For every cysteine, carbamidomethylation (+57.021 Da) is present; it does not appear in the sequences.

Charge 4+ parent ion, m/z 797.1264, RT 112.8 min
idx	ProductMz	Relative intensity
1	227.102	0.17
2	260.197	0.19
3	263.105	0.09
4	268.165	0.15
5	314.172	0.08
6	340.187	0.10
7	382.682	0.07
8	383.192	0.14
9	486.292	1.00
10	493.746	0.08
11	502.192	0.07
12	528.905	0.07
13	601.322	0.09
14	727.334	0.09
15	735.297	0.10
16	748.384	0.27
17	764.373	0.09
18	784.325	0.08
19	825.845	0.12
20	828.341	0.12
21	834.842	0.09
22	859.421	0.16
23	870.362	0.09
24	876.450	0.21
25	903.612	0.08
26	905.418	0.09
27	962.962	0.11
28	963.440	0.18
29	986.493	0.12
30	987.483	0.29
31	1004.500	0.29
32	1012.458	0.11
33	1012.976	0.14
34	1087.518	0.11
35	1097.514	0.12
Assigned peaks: y2 +LK = 260.20 | y4 +PE = 486.29 | y5 +D = 601.32 | y6 +F = 748.38 | y7 +Q = 876.45 | y8 +Q = 1004.50 | b3 +EAI = 314.17 | y7-NH3 = 859.42 | y8-H2O = 986.49 | y8-NH3 = 987.48 | y8-H2O++ = 493.75 | b4-H2O = 383.19 | int. PE = 227.10 | int. FD = 263.11 | int. PEL = 340.19
First choice: EAISPDGM(ox)M(ox)PTDGPHTALNTLQQFDPELK, probability 0.90
Modifications: oxidation on M8 and oxidation on M9; From protein: ABC-type transporter, periplasmic component (Rmet_2122, Q1LLH5); Protein's organism: Cupriavidus metallidurans

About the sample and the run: The sample under study is from Cupriavidus metallidurans CH34. The sample: medium: Tris-buffered mineral salt medium with sodium gluconate. Protease used: trypsin. Data were collected with HCD fragmentation on Orbitrap Exploris 480.